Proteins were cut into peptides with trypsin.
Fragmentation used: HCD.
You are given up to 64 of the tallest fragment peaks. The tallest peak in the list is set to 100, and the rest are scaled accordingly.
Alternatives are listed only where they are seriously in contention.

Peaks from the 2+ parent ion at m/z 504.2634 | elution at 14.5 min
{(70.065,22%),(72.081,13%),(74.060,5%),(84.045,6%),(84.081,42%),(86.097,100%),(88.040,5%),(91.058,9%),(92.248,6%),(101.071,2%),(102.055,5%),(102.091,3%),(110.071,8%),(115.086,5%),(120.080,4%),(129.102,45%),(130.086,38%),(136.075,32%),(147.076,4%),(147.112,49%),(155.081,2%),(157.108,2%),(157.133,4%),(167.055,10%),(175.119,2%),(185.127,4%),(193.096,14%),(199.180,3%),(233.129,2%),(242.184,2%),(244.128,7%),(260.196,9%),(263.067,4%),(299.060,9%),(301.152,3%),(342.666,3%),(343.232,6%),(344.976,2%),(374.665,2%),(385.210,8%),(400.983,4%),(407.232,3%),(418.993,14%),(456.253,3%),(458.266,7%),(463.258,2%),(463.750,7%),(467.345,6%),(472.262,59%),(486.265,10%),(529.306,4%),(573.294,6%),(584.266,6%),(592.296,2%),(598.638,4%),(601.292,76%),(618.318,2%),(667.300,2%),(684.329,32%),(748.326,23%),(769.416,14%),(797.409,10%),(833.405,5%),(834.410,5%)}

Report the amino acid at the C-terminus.
K (lysine).

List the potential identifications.
RESLDM[+15.9949]IK
Match confidence: high, 95%

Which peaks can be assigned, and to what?
84.045 imm(E-H2O), 84.081 imm(K-NH3), 86.097 imm(L/I), 88.040 imm(D), 102.055 imm(E), 129.102 y1-H2O, 130.086 y1-NH3, 147.112 y1, 242.184 y2-H2O, 260.196 y2, 263.067 int DM[+15.9949], 301.152 b5++, 343.232 y3-CH4SO, 374.665 b6++, 407.232 y3, 472.262 precursor-CH4SO++, 486.265 b4, 573.294 a5, 584.266 b5-NH3, 601.292 b5, 618.318 y5-NH3, 684.329 b6-CH4SO, 748.326 b6, 797.409 b7-CH4SO, 833.405 y7-H2O, 834.410 y7-H2O isotope

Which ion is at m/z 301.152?
m/z 301.152: b5++, the first 5 residues (RESLD), charge 2+.

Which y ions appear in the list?
y1, y2 and y3.

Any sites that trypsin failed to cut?
Missed sites: 1, after R1.